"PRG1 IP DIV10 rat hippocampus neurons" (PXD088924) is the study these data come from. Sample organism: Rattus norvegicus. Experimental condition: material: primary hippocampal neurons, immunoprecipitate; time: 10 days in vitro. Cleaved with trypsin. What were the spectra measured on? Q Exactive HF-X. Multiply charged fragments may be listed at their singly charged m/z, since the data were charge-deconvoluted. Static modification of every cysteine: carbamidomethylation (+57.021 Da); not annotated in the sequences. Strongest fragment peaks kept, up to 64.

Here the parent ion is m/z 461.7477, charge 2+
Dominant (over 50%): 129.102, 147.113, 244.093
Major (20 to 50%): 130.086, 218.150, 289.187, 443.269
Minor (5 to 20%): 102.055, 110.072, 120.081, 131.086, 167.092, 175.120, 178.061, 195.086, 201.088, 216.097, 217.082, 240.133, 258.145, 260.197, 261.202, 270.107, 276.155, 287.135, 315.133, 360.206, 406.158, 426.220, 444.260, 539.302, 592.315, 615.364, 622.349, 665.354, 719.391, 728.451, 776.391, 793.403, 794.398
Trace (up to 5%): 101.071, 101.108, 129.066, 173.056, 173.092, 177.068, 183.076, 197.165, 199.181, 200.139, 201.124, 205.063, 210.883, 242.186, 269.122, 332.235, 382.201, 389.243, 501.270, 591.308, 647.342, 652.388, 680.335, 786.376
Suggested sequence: KLFEEEK (0.40); or KEEFIEK (0.20)
More than one peptide fits the precursor and some of the fragments.
Precursor neutral mass: 921.481 Da
Marked peaks (best match): 129.102 [y(1)-H2O]; 147.113 [y(1)]; 130.086 [y(1)-NH3]; 258.145 [y(2)-H2O]; 120.081 [imm F]; 276.155 [y(2)]; 794.398 [y(6)]; 776.391 [b(6)]; 102.055 [imm E]; 647.342 [b(5)]; 101.108 [a(1)]; 501.270 [b(4)-NH3]; 242.186 [b(2)]